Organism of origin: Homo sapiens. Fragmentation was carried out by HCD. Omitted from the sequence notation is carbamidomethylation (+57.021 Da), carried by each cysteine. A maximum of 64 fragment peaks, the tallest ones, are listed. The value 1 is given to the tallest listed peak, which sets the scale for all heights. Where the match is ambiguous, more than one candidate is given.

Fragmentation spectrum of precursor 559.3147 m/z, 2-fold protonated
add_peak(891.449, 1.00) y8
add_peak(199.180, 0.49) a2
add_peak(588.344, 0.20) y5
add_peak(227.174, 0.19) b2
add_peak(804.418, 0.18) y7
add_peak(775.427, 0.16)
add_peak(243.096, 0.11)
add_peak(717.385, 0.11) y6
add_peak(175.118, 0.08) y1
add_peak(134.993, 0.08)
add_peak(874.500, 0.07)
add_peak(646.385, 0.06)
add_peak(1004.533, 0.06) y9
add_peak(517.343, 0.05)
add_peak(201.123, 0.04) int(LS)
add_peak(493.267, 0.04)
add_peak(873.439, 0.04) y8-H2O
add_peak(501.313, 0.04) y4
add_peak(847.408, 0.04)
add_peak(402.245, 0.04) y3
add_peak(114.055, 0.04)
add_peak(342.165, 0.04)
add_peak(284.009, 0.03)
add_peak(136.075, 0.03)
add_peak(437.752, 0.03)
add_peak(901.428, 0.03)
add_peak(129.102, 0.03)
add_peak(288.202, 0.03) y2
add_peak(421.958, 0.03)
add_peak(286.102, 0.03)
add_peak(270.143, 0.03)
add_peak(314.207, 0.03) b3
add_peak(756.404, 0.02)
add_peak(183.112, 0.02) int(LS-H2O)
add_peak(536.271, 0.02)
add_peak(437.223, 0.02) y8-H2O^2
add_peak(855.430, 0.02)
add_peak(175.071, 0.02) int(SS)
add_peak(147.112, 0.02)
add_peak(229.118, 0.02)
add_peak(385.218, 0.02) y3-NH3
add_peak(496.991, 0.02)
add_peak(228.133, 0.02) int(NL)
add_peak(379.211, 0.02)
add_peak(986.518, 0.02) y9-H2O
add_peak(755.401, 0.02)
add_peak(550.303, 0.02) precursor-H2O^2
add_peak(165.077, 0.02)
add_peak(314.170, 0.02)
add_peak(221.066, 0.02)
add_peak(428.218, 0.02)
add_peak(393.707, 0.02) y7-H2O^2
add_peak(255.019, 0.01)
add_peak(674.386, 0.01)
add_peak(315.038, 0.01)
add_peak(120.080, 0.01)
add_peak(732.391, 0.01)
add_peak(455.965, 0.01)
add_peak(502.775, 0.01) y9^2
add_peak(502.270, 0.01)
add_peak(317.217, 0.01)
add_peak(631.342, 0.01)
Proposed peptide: LLSSESVNLR
Certainty: high, 99%
Alternative assignments: none close
Modifications: none | Formula: C47H84N14O17 | Monoisotopic mass: 1116.6139 Da | Intensity explained: 68% | Taxon: Homo sapiens | Residues the ladder does not order: none